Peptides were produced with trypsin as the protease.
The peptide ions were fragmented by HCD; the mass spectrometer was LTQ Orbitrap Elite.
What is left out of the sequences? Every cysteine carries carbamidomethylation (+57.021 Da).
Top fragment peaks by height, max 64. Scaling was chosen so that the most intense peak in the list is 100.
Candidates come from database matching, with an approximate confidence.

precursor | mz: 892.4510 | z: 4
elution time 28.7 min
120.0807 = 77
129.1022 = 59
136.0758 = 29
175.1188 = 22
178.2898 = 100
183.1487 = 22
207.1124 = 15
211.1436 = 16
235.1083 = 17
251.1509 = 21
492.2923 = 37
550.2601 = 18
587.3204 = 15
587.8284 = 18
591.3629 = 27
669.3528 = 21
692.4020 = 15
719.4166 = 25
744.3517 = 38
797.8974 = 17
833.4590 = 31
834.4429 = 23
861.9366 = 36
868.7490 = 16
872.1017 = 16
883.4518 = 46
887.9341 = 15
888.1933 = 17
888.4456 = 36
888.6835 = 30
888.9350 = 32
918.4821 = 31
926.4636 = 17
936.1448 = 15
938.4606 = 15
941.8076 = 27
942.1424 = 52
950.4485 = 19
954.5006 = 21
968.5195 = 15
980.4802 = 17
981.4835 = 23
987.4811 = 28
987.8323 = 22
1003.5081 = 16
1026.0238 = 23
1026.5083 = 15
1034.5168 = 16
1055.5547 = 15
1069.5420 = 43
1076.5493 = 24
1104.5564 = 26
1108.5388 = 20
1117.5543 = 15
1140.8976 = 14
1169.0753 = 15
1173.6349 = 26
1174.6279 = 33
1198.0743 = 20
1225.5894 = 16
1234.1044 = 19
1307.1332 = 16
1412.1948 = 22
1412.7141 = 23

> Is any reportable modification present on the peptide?
No modification to report.

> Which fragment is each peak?
ion	m/z
y1 +R	175.1188
y4 +VFA	492.2923
y5 +V	591.3629
y6 +Q	719.4166
y7 +N	833.4590
y10 +PDK	1173.6349
y10^2	587.3204
y13^2 +EEY	797.8974
y14^2 +K	861.9366
y15^2 +I	918.4821
y19^2	1104.5564
y20^2 +E	1169.0753
y22^2 +FE	1307.1332
y24^2 +PI	1412.1948
y24^3	941.8076
y25^3 +H	987.4811
b2 +FS	235.1083
b6	744.3517
b8 +PI	954.5006
a2	207.1124
p-H2O^4	887.9341
p-NH3^4	888.1933
immonium F	120.0807
immonium Y	136.0758
p-NH3^4+i	888.4456
y24^3+i	942.1424
y10+i	1174.6279

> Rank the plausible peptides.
{"FSQMLHPIFEEASDVIKEEYPDKNQVVFAR": "90%"}

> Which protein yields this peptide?
Endoplasmic reticulum resident protein 44 (Erp44, Q9D1Q6), residues 60 to 89.

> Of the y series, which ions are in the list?
y1, y4, y5, y6, y7, y10, y13, y14, y15, y19, y20, y22, y24 and y25.

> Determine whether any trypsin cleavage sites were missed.
After K17 and K23; 2 in total.